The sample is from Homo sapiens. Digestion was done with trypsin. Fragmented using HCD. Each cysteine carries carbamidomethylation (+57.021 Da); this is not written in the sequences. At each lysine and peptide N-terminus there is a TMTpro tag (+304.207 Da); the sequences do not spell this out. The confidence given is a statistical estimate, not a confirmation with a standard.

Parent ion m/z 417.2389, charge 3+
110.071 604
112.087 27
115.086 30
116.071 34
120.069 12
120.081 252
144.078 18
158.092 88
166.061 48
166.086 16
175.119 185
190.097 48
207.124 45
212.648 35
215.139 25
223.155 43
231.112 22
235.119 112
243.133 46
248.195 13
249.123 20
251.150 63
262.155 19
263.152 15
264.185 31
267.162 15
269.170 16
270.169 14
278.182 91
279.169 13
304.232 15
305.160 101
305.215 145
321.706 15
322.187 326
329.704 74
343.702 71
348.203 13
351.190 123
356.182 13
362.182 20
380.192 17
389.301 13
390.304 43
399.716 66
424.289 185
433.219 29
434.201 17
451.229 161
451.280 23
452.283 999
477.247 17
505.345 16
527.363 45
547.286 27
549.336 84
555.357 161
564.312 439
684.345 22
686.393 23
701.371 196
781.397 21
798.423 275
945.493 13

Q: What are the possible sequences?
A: FPHLEFR
Probability correct: 99%

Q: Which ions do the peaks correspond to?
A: 110.071 = immonium H, 112.087 = immonium R-NH3, 120.081 = immonium F, 158.092 = y1-NH3, 175.119 = y1, 207.124 = internal PH-CO, 215.139 = internal LE-CO, 223.155 = internal HL-CO, 235.119 = internal PH, 243.133 = internal LE, 251.150 = internal HL, 305.160 = y2-NH3, 305.215 = tag ion, 322.187 = y2, 343.702 = b3 2+, 348.203 = internal PHL, 351.190 = y5 2+, 362.182 = internal HLE-H2O, 380.192 = internal HLE, 399.716 = y6 2+, 424.289 = a1, 433.219 = y3-H2O, 434.201 = y3-NH3, 451.229 = y3, 452.283 = b1, 477.247 = internal PHLE, 547.286 = y4-NH3, 549.336 = b2, 564.312 = y4, 684.345 = y5-NH3, 686.393 = b3, 701.371 = y5, 781.397 = y6-NH3, 798.423 = y6

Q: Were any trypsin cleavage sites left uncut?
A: Missed cleavages: none.